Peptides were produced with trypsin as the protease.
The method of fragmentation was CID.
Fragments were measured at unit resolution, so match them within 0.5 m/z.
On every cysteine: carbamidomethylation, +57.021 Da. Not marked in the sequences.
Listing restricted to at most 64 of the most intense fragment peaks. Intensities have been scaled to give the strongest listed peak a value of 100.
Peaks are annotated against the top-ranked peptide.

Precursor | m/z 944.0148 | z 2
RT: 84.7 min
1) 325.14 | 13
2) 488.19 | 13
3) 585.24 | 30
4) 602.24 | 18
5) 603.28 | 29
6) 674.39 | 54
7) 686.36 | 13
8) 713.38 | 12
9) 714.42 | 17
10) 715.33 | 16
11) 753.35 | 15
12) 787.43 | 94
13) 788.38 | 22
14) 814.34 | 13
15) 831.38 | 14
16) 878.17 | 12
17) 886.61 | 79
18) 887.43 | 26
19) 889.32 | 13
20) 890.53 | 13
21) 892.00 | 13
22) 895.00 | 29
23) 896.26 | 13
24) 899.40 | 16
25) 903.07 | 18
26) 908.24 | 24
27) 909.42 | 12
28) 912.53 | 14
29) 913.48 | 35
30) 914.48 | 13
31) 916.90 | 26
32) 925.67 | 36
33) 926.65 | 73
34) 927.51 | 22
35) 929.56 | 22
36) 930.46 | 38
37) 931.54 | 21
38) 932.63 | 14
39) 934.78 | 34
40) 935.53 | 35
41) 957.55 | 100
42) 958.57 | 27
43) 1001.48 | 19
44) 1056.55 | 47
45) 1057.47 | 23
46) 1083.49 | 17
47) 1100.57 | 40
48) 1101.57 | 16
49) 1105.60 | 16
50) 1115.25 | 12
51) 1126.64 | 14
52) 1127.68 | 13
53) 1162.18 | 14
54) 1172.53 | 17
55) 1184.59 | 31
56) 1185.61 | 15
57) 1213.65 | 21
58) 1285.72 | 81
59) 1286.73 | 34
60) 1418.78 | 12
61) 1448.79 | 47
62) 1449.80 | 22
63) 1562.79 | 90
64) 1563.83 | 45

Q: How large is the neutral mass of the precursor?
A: From (m/z − 1.00728) × 2 we get 1886.015 Da.

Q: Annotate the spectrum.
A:
488.19,y4
603.28,y5 +D
674.39,y6 +A
787.43,y7 +L
886.61,y8 +V
957.55,y9 +A
1056.55,y10 +V
1184.59,y11 +Q
1285.72,y12 +T
1448.79,y13 +Y
1562.79,y14 +N
325.14,b3 +NPI
602.24,b5 +NY
831.38,b7 +TQ
930.46,b8 +V
1001.48,b9 +A
1100.57,b10 +V
1213.65,b11 +L
878.17,y16-H2O²⁺
585.24,b5-NH3
686.36,b6-NH3
814.34,b7-NH3
912.53,b8-H2O
1083.49,b10-NH3
934.78,precursor-H2O²⁺
788.38,y7 iso1
887.43,y8 iso1
931.54,b8 iso1
958.57,y9 iso1
1057.47,y10 iso1
1101.57,b10 iso1
1185.61,y11 iso1
1286.73,y12 iso1
1449.80,y13 iso1
1563.83,y14 iso1

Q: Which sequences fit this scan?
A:
1) NPINYTQVAVLADDILK - 99%

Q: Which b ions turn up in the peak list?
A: b3, b5, b7, b8, b9, b10 and b11.